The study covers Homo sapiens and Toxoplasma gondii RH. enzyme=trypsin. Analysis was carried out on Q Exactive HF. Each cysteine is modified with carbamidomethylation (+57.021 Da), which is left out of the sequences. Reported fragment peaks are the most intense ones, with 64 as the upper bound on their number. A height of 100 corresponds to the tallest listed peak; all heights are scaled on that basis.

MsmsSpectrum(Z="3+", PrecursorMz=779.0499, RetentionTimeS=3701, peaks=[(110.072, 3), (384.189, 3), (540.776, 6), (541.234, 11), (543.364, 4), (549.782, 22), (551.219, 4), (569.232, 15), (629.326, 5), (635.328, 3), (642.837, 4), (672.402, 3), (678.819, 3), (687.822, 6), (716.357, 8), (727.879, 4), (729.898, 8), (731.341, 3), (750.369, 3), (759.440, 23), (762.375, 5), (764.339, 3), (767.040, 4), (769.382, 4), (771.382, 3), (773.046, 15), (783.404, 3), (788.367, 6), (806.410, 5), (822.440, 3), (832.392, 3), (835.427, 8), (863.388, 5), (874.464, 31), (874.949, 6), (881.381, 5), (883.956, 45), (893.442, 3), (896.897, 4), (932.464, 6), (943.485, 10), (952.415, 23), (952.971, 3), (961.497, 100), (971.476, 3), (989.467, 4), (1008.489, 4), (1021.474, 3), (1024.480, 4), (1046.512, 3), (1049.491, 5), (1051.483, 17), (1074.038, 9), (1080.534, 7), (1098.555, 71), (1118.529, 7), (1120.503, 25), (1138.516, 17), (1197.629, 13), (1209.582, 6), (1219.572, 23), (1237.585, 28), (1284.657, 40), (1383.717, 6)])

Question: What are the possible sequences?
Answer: {"STGGEHPSQAVSVHSDSELAALR": "99%"}

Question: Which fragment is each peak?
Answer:
m/z 110.07: immonium H
m/z 384.19: internal PSQA
m/z 540.78: y10-H2O++
m/z 541.23: a6+
m/z 543.36: y5+
m/z 549.78: y10++
m/z 551.22: b6-H2O+
m/z 569.23: b6+
m/z 642.84: y12++
m/z 672.40: y6+
m/z 678.82: b14-H2O++
m/z 687.82: b14++
m/z 716.36: y21+++
m/z 727.88: y14++
m/z 731.34: b15++
m/z 759.44: y7+
m/z 773.05: parent-H2O+++
m/z 783.40: y15-NH3++
m/z 835.43: y16++
m/z 874.46: y8+
m/z 874.95: y17-H2O++
m/z 881.38: b9+
m/z 883.96: y17++
m/z 896.90: b18++
m/z 943.49: y9-H2O+
m/z 952.42: b10+
m/z 961.50: y9+
m/z 1008.49: y19-NH3++
m/z 1024.48: b21++
m/z 1051.48: b11+
m/z 1074.04: y21++
m/z 1080.53: y10-H2O+
m/z 1098.56: y10+
m/z 1120.50: b12-H2O+
m/z 1138.52: b12+
m/z 1197.63: y11+
m/z 1209.58: a13+
m/z 1219.57: b13-H2O+
m/z 1237.59: b13+
m/z 1284.66: y12+
m/z 1383.72: y13+